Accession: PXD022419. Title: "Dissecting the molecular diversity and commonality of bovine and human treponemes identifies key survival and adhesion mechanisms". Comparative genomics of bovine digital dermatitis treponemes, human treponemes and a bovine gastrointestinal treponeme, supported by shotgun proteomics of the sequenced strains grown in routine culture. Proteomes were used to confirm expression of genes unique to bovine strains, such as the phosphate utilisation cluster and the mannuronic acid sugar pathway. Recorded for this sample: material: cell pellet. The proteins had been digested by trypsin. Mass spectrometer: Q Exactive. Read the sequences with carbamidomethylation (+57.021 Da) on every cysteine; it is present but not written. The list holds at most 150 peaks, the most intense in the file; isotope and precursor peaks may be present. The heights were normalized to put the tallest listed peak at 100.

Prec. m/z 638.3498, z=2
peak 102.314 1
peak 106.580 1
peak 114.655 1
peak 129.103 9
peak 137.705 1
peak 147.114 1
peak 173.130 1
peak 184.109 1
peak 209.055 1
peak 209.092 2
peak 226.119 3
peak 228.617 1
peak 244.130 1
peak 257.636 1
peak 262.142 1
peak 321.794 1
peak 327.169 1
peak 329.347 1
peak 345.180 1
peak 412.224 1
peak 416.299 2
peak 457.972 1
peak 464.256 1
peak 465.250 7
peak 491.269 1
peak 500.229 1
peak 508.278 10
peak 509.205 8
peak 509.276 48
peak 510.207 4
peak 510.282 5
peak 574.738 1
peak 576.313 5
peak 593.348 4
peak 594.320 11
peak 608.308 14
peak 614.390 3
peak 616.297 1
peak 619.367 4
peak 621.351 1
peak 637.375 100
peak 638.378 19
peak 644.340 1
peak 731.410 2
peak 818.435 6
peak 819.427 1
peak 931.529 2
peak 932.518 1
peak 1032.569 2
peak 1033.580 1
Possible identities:
  DKTISAEDRLK - confident, 99%
PTMs: none; Molecular formula: C53H94N16O20; Calculated monoisotopic mass: 1274.6830 Da; Mass error: +1.6 ppm; Explained intensity: 14%; Bond coverage: 6 of 10; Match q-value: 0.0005; Observed mass: 1274.685 Da; Order not fixed by the main ion series: D1-K2, A6-D8, R9-L10
Assigned peaks:
y1-H2O: 129.103
y1: 147.114
b2-H2O: 226.119
b2: 244.130
b3-H2O: 327.169
b3: 345.180
y3: 416.299
y9-NH3(2+): 508.278
y6: 731.410
y7: 818.435
y8: 931.529
y9: 1032.569
y9 13C: 1033.580